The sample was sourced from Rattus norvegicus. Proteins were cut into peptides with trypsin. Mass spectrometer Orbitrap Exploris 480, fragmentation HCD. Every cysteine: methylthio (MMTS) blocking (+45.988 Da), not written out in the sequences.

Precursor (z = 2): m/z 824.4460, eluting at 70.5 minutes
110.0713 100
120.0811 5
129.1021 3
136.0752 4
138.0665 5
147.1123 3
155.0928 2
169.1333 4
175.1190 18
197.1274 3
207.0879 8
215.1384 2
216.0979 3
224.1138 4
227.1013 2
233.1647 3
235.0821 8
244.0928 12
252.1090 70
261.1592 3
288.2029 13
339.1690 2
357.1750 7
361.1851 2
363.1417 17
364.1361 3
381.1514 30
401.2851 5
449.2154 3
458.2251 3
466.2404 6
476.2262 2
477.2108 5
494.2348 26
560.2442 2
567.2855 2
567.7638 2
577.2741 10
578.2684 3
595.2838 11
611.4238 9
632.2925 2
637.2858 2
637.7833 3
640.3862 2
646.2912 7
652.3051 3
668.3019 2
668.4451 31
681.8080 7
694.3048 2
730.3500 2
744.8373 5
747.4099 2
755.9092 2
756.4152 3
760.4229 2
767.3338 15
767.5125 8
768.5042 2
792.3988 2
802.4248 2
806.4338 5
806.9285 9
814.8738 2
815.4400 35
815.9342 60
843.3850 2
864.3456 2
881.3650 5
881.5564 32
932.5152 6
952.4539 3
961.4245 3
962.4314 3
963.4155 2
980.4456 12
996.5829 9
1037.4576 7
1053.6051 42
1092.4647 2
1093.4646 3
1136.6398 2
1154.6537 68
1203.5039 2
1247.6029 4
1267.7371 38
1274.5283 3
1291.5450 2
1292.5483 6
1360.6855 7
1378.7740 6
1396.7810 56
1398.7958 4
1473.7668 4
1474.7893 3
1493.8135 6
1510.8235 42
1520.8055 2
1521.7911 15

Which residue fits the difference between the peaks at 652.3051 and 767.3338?
The match is aspartate (D): gap 115.0287, residue mass 115.0269.

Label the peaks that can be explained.
imm. H 110.0713 | b2+ 252.1090 | y11+ 1154.6537 | precursor-NH3++ 815.9342 | y13+ 1396.7810 | y14+ 1510.8235 | y10+ 1053.6051 | y12+ 1267.7371 | precursor-H2O++ 815.4400 | y8+ 881.5564 | y6+ 668.4451 | b3+ 381.1514 | b4+ 494.2348 | y1+ 175.1190 | b3-H2O+ 363.1417 | b7+ 767.3338 | y2+ 288.2029 | b9+ 980.4456 | int. NE 244.0928 | b5+ 595.2838 | b5-H2O+ 577.2741 | y9+ 996.5829 | y5+ 611.4238 | b2-NH3+ 235.0821 | y7+ 767.5125 | int. NEL 357.1750 | b10+ 1037.4576 | b13+ 1360.6855 | y13-H2O+ 1378.7740 | a4+ 466.2404 | b4-NH3+ 477.2108 | y3+ 401.2851 | b12+ 1247.6029 | b14+ 1473.7668 | a2+ 224.1138 | a9+ 952.4539 | b6+ 652.3051 | b9-H2O+ 962.4314 | int. NE-CO 216.0979 | int. LT-H2O 197.1274 | int. NELT 458.2251 | y14++ M+1 756.4152 | int. LT 215.1384 | y11-H2O+ 1136.6398 | a5+ 567.2855 | y14++ 755.9092 | b9-NH3+ 963.4155 | b11++ 567.7638 | b4-H2O+ 476.2262 | int. NEL-H2O 339.1690 | b8-NH3+ 864.3456

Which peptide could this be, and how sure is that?
HNELTGDNVGPLILR [confident]